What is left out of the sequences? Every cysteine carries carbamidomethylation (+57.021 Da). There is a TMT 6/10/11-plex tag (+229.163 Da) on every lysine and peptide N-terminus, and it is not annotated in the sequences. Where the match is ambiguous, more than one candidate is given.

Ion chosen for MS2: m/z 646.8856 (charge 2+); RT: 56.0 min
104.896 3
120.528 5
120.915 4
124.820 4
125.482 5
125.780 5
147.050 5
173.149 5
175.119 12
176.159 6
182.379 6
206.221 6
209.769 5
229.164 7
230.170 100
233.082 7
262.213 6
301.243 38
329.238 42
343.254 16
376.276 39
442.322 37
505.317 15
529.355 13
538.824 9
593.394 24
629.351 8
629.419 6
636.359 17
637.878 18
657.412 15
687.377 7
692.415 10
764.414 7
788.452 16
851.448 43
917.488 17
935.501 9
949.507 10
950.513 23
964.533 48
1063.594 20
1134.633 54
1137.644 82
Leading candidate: VLSQMEK (0.99)
Elemental formula: C51[13C]8H103N11[15N]2O16S; Calculated monoisotopic mass: 1291.7576 Da; Mass error: -0.7 ppm; Intensity explained: 56%; Protein: Aspartate aminotransferase (GOT1, A0ABI7YEG4); Location: 284-290; Protein's organism: Felis catus; Neutral mass: 1291.757 Da
Fragment matches:
y1: 376.276
y2: 505.317
y3: 636.359
y4: 764.414
y5: 851.448
y6: 964.533
b1: 329.238
b2: 442.322
b3: 529.355
b4: 657.412
b5: 788.452
b6: 917.488
a1: 301.243
a4: 629.419
prec-H2O^2: 637.878
intact tag: 230.170

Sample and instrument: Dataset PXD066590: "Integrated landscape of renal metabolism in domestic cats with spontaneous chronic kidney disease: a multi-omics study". Sample organism: Felis catus. Experimental condition: material: kidney medulla. Enzyme used for proteolysis: trypsin. Data were collected on Orbitrap Fusion Lumos.